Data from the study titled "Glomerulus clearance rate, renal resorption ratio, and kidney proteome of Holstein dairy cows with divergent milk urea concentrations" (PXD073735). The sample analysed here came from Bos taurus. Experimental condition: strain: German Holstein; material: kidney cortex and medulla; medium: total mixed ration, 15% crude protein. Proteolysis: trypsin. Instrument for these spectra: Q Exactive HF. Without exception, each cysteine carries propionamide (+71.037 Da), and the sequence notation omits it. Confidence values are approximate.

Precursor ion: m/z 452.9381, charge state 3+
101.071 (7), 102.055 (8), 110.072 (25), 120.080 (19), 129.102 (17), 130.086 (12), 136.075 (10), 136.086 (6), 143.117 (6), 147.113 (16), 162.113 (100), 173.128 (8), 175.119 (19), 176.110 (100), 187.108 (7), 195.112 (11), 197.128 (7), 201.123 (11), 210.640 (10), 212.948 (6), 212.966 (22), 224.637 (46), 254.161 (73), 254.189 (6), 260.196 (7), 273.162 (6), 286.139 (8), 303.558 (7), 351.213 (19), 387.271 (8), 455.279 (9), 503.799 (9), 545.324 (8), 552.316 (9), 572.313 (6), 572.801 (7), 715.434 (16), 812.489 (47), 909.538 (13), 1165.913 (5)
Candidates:
1. RPPPPPGLGEVLK | firm, 99%
PTMs: none
Mass error: -0.0 ppm
Cleavages seen: 7 of 12
Measured neutral mass: 1355.792 Da
Residues the ladder does not order: R1-P2, G7-V11
Fragment assignments:
ion	m/z
b3++	176.110
b2	254.161
b4++	224.637
b3	351.213
y1-H2O	129.102
y1	147.113
y7	715.434
y9	909.538
y1-NH3	130.086
int(PP)	195.112
y9++	455.279
y10++	503.799
b5	545.324
E immonium	102.055
int(GEV)	286.139
y2	260.196
b5++	273.162